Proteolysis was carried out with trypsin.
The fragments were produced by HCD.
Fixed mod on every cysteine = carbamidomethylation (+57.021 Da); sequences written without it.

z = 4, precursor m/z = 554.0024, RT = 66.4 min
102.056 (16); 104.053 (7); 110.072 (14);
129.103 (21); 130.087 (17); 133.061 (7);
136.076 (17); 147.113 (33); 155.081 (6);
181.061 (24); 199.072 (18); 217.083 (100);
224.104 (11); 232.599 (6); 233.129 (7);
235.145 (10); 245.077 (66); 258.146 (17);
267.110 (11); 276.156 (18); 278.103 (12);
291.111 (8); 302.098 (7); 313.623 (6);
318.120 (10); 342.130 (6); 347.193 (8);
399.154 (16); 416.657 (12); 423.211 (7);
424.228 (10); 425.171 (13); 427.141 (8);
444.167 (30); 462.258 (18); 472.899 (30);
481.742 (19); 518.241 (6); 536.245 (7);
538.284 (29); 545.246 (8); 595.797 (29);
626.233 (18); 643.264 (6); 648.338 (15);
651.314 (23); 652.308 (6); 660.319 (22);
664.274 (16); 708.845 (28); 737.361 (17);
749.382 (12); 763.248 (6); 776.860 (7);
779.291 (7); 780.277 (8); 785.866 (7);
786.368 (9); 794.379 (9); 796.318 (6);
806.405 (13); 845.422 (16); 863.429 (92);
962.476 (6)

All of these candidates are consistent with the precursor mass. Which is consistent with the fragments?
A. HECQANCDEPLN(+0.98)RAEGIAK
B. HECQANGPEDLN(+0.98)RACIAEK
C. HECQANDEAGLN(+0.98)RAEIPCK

B

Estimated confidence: 0.99
Annotation:
  147.113 y1
  276.156 y2
  347.193 y3
  424.228 y7^2
  962.476 y8
  481.742 y8^2
  538.284 y9^2
  595.797 y10^2
  660.319 y11^2
  708.845 y12^2
  472.899 y12^3
  737.361 y13^2
  794.379 y14^2
  267.110 b2
  427.141 b3
  278.103 b4^2
  626.233 b5
  313.623 b5^2
  399.154 b7^2
  129.103 y1-H2O
  130.087 y1-NH3
  258.146 y2-H2O
  651.314 y11-H2O^2
  785.866 y14-NH3^2
  779.291 b7-H2O
  780.277 b7-NH3
  342.130 int PED
  102.056 Imm-E
  110.072 Imm-H
  786.368 y14-NH3^2+i